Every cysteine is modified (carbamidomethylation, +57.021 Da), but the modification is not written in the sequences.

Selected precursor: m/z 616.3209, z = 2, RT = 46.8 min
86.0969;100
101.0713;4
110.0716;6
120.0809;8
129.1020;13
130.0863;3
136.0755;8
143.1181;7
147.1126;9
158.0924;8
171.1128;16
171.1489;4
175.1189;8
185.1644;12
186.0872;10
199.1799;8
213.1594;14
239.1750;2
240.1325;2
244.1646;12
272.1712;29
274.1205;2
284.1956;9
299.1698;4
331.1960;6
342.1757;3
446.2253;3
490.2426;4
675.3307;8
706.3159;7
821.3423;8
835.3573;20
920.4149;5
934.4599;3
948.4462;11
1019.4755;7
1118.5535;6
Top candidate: IGLLCTQDSPK
Estimated probability: 99%
Elemental formula: C52H90N14O18S
Theoretical neutral mass: 1230.6278 Da
Share of listed intensity explained: 59%
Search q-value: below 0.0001
Neutral mass: 1230.627 Da
Ion assignments:
86.0969  imm. L/I
101.0713  imm. Q
129.1020  y1-H2O
130.0863  y1-NH3
143.1181  a2
147.1126  y1
171.1128  b2
244.1646  y2
274.1205  LC internal
284.1956  b3
331.1960  y3
446.2253  y4
675.3307  y6
835.3573  y7
948.4462  y8
1118.5535  y10

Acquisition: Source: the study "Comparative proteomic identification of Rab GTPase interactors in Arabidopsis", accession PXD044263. Biological source: Arabidopsis thaliana. Liquid-grown seedling roots treated with NAA; DTSSP crosslinking, microsome solubilisation in CHAPS, anti-GFP magnetic bead co-IP; short SDS-PAGE, in-gel trypsin digestion; C18 nanoLC 60 min gradient, Q Exactive HF, top-12 HCD. Conditions of this sample: strain: Col-0; material: roots; treatment: naphthyl acetic acid; dose: 5 µM; time: 3 days after treatment (17 days growth); medium: 0.3x Murashige and Skoog, 1% sucrose, liquid; extract: anti-GFP co-immunoprecipitation of crosslinked microsomes. Proteolysis: trypsin.